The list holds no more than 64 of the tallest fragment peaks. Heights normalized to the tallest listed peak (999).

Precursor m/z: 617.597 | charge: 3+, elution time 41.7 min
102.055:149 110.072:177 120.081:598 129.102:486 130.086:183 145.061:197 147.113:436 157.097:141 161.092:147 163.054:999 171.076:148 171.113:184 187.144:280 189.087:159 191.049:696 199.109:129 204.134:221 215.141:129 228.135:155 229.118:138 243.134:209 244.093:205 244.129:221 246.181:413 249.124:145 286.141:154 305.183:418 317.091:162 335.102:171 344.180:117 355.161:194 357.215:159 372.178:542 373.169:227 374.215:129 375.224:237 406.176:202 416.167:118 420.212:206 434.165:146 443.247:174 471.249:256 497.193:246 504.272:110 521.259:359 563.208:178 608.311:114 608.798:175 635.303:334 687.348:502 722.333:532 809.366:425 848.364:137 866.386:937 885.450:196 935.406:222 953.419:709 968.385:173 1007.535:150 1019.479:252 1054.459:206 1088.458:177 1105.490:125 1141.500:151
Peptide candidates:
1) SCSGVEFSTSGSSNTDTGK [secure, 99%]
PTMs: none; Theoretical neutral mass: 1849.7636 Da; Intensity explained: 59%; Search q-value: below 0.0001; Neutral mass: 1849.769 Da; Residues whose order the peaks leave open: S1-C2, S3-G4, V5-E6
Matched peaks: immonium E = 102.055, immonium F = 120.081, y(1)-18 = 129.102, y(1)-17 = 130.086, int SG = 145.061, y(1) = 147.113, int GV = 157.097, int ST-28 = 161.092, a(2) = 163.054, int ST-18 = 171.076, int ST = 189.087, b(2) = 191.049, y(2) = 204.134, int VE = 229.118, int SGV = 244.129, int GVE = 286.141, y(3) = 305.183, b(4)-18 = 317.091, b(4) = 335.102, y(4) = 420.212, y(5) = 521.259, b(6) = 563.208, y(6) = 635.303, y(7) = 722.333, y(8) = 809.366, y(9) = 866.386, y(10)-18 = 935.406, y(10) = 953.419, y(11) = 1054.459, y(12) = 1141.500

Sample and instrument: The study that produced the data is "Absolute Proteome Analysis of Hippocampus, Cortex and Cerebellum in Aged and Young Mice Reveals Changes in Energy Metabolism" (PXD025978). Sampled organism(s): Mus musculus. Sample conditions: strain: C57BL/10J; extract: SDS lysate, MED FASP LysC and trypsin digest. Proteins were digested with trypsin. Acquisition: HCD on Q Exactive HF.